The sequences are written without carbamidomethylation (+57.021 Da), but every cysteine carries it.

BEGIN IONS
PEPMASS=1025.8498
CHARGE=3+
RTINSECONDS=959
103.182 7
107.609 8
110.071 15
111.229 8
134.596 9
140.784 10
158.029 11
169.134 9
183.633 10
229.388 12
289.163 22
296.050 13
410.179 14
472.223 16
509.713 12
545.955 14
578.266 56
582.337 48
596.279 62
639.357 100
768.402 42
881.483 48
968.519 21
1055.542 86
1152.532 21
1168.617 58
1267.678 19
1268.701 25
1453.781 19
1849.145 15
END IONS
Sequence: GQHSSVPVCSLPTCLGQVLSSLEGPPVGGR (90%)
Elemental formula: C130H215N39O43S2; Backbone bonds with an ion: 11 of 29; Observed mass: 3074.528 Da
Fragment assignments: 110.071 (Imm-H); 289.163 (y3); 410.179 (b4); 472.223 (LPTC internal); 578.266 (b6-H2O); 582.337 (y6); 596.279 (b6); 639.357 (y7); 768.402 (y8); 881.483 (y9); 968.519 (y10); 1055.542 (y11); 1152.532 (b11); 1168.617 (y12)

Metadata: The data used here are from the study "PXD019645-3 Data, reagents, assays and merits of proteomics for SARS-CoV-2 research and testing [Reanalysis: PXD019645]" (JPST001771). Recorded for this sample: material: cells. Proteins were subjected to digestion with trypsin. Recorded on Orbitrap Fusion Lumos.